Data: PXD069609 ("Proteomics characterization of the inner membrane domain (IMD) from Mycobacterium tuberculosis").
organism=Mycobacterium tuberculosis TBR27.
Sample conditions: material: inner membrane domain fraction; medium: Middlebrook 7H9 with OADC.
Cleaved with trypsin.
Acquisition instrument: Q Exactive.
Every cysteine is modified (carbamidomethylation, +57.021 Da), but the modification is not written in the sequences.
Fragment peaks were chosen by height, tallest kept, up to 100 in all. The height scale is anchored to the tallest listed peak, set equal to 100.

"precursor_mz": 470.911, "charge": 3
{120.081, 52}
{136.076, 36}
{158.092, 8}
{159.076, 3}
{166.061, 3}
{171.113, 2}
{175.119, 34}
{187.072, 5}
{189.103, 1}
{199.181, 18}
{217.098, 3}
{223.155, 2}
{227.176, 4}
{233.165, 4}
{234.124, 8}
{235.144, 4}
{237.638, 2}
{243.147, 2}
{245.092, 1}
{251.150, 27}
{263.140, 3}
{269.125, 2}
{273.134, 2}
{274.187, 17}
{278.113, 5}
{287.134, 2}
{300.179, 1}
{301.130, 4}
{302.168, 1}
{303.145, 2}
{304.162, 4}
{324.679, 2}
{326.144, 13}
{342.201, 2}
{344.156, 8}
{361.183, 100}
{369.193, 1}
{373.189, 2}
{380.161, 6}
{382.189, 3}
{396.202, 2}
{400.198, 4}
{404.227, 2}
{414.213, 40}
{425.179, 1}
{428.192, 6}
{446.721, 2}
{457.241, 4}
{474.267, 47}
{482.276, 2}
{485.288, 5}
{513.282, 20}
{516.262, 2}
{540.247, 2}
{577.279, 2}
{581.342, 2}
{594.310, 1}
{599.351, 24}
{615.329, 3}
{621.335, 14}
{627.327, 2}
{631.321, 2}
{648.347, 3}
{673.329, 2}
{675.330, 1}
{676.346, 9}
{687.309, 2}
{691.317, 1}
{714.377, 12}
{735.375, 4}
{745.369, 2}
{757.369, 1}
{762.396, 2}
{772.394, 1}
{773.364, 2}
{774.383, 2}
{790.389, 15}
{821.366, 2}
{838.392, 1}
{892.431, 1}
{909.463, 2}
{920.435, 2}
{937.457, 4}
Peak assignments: 175.119 y(1) +R | 304.162 y(2) +E | 361.183 y(3) +G | 474.267 y(4) +L | 237.638 y(4)++ | 621.335 y(5) +F | 735.375 y(6) +N | 251.150 b(2) +LH | 414.213 b(3) +Y | 513.282 b(4) +V | 676.346 b(5) +Y | 790.389 b(6) +N | 937.457 b(7) +F | 158.092 y(1)-NH3 | 287.134 y(2)-NH3 | 344.156 y(3)-NH3 | 457.241 y(4)-NH3 | 302.168 y(5)-H2O++ | 396.202 b(3)-H2O | 773.364 b(6)-NH3 | 920.435 b(7)-NH3 | 223.155 a(2) | 485.288 a(4) | 648.347 a(5) | 762.396 a(6) | 909.463 a(7) | 159.076 int GE-CO | 171.113 int LG | 187.072 int GE | 235.144 int YV-CO | 263.140 int YV | 273.134 int HY-CO | 278.113 int YN | 301.130 int HY | 400.198 int HYV | 425.179 int YNF | 540.247 int YVYN | 120.081 imm(F) | 136.076 imm(Y)
What it could be:
* LHYVYNFLGER (confidence 99%)
Intensity explained: 74% | Bond coverage: 9 of 10 | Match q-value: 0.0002 | Neutral mass: 1409.711 Da